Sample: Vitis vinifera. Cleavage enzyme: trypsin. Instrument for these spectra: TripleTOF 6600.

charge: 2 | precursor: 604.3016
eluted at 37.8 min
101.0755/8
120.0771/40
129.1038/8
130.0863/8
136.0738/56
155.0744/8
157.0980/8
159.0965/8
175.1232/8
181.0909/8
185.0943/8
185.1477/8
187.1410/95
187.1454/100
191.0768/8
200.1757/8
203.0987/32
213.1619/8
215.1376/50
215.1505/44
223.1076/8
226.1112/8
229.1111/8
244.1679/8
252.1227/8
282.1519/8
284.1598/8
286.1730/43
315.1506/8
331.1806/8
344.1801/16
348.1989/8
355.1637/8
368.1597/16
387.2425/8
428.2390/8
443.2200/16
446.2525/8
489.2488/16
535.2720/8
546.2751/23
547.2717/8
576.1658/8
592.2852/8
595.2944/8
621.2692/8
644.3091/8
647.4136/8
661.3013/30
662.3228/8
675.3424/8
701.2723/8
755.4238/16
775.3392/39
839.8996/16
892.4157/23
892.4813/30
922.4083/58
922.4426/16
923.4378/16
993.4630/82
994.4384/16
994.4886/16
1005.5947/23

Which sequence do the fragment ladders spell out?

Precursor: m/z 604.3016; charge: 2+; neutral mass: 1206.589 Da.

y series read C-terminus first; origin at water plus a proton (19.018):
y1 175.1232: +156.1054 = R
y3 489.2488: +314.1256 = maybe Q + W; order not shown
y4 546.2751: +57.0263 = G
y5 661.3013: +115.0262 = D
y6 775.3392: +114.0379 = N
y7 922.4083: +147.0691 = F
y8 993.4630: +71.0547 = A
From the last y ion to the whole peptide (MH+): 214.13 = maybe L/I + T; order not shown

The b series is read from the N-terminus and starts from a proton (1.007):
b2 215.1376: +214.1303 = maybe L/I + T; order not shown
b3 286.1730: +71.0354 = A
b5 547.2717: +261.0987 = maybe F + N; order not shown

Reading, N- to C-terminus: <214.1303>AFNDG<314.1256>R (unresolved stretches are given as masses).

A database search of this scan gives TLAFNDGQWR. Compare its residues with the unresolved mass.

214.1303 Da is TL, whose residues add up to 214.132.
314.1256 Da is QW, whose residues add up to 314.138.
Its calculated mass is 1206.578 Da, and the precursor gives 1206.589.

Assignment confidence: 0.90
Identified fragments:
* 120.0771 = Imm-F
* 175.1232 = y_1
* 187.1454 = a_2
* 215.1376 = b_2
* 286.1730 = b_3
* 344.1801 = y_2-NH3
* 489.2488 = y_3
* 546.2751 = y_4
* 547.2717 = b_5
* 595.2944 = parent-H2O^2
* 644.3091 = b_6-H2O
* 661.3013 = y_5
* 662.3228 = b_6
* 775.3392 = y_6
* 922.4083 = y_7
* 993.4630 = y_8